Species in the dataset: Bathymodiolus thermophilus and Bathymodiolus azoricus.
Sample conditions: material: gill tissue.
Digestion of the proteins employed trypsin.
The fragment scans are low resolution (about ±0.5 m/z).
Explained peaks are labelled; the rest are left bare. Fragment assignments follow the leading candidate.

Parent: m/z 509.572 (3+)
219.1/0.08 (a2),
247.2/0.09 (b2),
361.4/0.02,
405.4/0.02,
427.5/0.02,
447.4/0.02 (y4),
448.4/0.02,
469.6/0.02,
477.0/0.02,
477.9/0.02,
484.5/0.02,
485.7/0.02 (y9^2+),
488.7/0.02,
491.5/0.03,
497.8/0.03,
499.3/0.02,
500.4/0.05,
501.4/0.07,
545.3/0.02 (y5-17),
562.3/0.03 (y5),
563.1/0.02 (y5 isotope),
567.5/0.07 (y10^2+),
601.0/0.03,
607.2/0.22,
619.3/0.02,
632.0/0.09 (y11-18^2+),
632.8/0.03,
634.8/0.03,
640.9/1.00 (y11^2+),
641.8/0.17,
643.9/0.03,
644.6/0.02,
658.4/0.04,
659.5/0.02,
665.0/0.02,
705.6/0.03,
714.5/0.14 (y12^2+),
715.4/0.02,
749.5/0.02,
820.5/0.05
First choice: VFFYHDGVDNASR (prob. 0.99)
Formula: C69H95N19O21
Explained intensity: 59%
Backbone bonds with an ion: 6 of 12
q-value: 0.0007
Precursor neutral mass: 1525.694 Da
Order not fixed by the main ion series: H5-V8, N10-R13